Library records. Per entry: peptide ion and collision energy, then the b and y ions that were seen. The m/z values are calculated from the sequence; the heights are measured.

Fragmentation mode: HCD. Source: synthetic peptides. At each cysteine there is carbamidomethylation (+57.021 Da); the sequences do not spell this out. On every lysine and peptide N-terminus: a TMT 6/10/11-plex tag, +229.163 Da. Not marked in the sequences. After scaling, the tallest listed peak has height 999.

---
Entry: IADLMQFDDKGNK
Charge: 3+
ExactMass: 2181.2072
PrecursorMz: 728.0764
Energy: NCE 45
masses: [529.318,343.254,642.402,547.340,376.276,414.291,452.803,773.443,490.319,901.501,510.316,904.598,1278.624,1019.625,1163.597,827.455,1048.570,1134.652]
heights: [999,300,250,210,170,150,120,120,70,70,60,30,30,20,20,10,10,10]
annotation: ["b3","b1","b4","y3","y1","b2","y4^2","b5","y2","b6","y5^2","y4","b9","y5","b8","y10^2","b7","y6"]

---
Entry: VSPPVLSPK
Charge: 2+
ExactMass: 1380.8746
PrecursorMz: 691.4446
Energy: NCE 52
masses: [329.239,473.328,416.271,376.276,560.361,673.445,513.323,709.445,610.376,772.513,869.566]
heights: [999,819,579,549,180,70,50,50,20,10,10]
annotation: ["b1","y2","b2","y1","y3","y4","b3","b5","b4","y5","y6"]

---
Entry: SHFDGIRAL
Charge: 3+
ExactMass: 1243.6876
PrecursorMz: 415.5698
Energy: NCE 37
masses: [454.261,317.202,529.346,644.373,227.634,359.240,358.682,387.193,791.441,132.102,472.324,203.139,301.168,773.378,464.754,716.357,322.690,443.735,601.330]
heights: [999,969,889,420,310,210,200,160,110,70,50,40,30,30,20,20,10,10,10]
annotation: ["b2","b1","y5","y6","b2^2","y3","b4^2","b5^2","y7","y1","y4","y2","b3^2","b5","y8^2","b4","y6^2","b6^2","b3"]

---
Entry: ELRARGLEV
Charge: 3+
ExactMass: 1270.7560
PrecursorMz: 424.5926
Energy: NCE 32
masses: [457.283,359.213,118.086,314.703,360.213,644.373,577.846,472.297,573.336,428.272,513.325,400.741,456.782,247.129]
heights: [999,659,280,100,90,70,50,40,40,30,30,20,20,10]
annotation: ["y8^2","b1","y1","b3^2","y3","y6","b8^2","b2","y5","b5^2","b7^2","y7^2","b6^2","y2"]

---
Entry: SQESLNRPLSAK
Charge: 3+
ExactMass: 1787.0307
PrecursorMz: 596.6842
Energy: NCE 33
masses: [522.785,744.482,607.875,534.345,574.303,372.744,376.276,447.313,317.202,661.335,774.419,736.425,647.429,672.396,445.261,888.462,450.795,507.816,627.854,706.888,564.359,671.370,571.312]
heights: [999,490,380,260,230,160,130,120,100,100,100,90,70,60,50,50,30,30,30,30,20,20,10]
annotation: ["b7^2","y5","y9^2","y3","b3","y5^2","y1","y2","b1","b4","b5","y11^2","y4","y10^2","b2","b6","y6^2","y7^2","b9^2","b11^2","y8^2","b10^2","b8^2"]

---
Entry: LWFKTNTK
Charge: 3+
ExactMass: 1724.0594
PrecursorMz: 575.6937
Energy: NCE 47
masses: [343.254,376.276,529.334,692.414,477.323,591.366,676.402,691.913,598.874,525.340,675.403,517.334,567.857,1196.740]
heights: [999,480,360,300,220,180,160,70,60,50,40,30,20,20]
annotation: ["b1","y1","b2","y4","y2","y3","b3","y7^2","y6^2","y5^2","b7^2","b4^2","b5^2","y6"]

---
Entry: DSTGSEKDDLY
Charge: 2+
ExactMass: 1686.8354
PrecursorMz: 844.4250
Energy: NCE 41
masses: [697.346,345.197,639.833,432.229,806.373,590.298,533.277,677.330,882.477,582.319,753.888,1098.552,1155.573,1343.653]
heights: [999,709,350,230,160,150,140,140,100,80,50,40,40,40]
annotation: ["b9^2","b1","b8^2","b2","b6","b4","b3","b5","y5","b7^2","b10^2","y7","y8","y10"]

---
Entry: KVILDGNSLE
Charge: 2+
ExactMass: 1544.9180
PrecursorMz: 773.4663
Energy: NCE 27
masses: [514.349,643.398,699.940,599.882,799.581,261.145,542.860,587.428,912.665,1027.692,148.060,747.352,1198.756,348.177,519.241,1084.713,1285.788,634.268]
heights: [999,939,619,350,110,70,60,50,40,40,30,30,30,20,20,20,20,10]
annotation: ["b5^2","b8^2","b9^2","b7^2","b3","y2","b6^2","b1","b4","b5","y1","y7","b7","y3","y5","b6","b8","y6"]

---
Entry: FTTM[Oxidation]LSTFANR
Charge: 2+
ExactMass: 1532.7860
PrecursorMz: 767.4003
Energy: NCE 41
masses: [175.119,377.239,579.334,507.267,478.286,608.315,808.431,695.347,726.369,360.199,289.162,839.453,926.485,1027.533]
heights: [999,639,509,360,330,240,230,220,200,140,110,50,30,20]
annotation: ["y1","b1","b3","y4","b2","y5","y7","y6","b4","y3","y2","b5","b6","b7"]

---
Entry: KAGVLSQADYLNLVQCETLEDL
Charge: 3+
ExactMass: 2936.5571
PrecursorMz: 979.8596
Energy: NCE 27
masses: [966.072,916.538,859.996,802.974,1030.101,746.432,664.901,1174.638,1225.162,607.387,247.129,376.171,571.869,1007.435,132.102,464.323,1110.117,489.255,590.303,879.376,1281.704,407.781,587.428,658.465]
heights: [999,886,660,435,435,322,290,113,113,97,64,64,64,64,48,48,48,32,32,32,32,16,16,16]
annotation: ["b14^2","b13^2","b12^2","b11^2","b15^2","b10^2","b9^2","b17^2","b18^2","b8^2","y2","y3","b7^2","y8","y1","b5^2","b16^2","y4","y5","y7","b19^2","b4^2","b1","b2"]

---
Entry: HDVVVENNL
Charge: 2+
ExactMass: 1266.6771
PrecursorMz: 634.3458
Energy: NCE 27
masses: [680.393,779.461,568.799,454.756,511.777,908.504,581.324,340.700,390.234,246.145,1022.547,360.188,482.256,489.230,588.299,367.229,1136.590]
heights: [999,924,849,649,624,475,400,350,325,300,225,200,125,125,75,50,25]
annotation: ["b4","b5","b8^2","b6^2","b7^2","b6","b3","b4^2","b5^2","y2","b7","y3","b2","y4","y5","b1","b8"]

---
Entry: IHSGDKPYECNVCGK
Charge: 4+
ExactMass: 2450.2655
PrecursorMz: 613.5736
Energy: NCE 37
masses: [593.328,548.829,433.297,880.446,743.409,495.942,739.394,366.222,376.276,678.887,343.254,480.313,398.573,692.396,297.168,452.927,587.299,370.200,823.424,240.660,597.356,620.322,929.980,284.176,806.439,312.687,567.345,966.470,217.152,346.702]
heights: [999,759,699,330,310,240,210,170,150,150,130,120,110,110,100,100,100,90,90,50,50,50,50,30,30,20,20,20,10,10]
annotation: ["y3","b6^2","y2","b11^2","b9^2","b9^3","b5","b6^3","y1","b8^2","b1","b2","b7^3","y4","y3^2","b8^3","b11^3","b5^2","b10^2","b2^2","b7^2","b12^3","b12^2","b3^2","y5","b4^2","b3","y6","y2^2","y4^2"]

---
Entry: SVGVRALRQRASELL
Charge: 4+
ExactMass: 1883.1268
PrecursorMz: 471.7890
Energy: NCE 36
masses: [547.323,132.102,473.292,585.018,245.186,356.900,317.202,416.271,504.309,578.844,364.734,451.619,456.795,475.298,490.295,523.318,572.361,374.229,543.325,816.457]
heights: [999,648,270,243,108,108,81,81,81,81,54,54,54,54,54,54,54,27,27,27]
annotation: ["b13^3","y1","b3","b14^3","y2","b8^3","b1","b2","b12^3","y10^2","b5^2","b10^3","b7^2","b11^3","y13^3","y14^3","b4","y3","y9^2","y7"]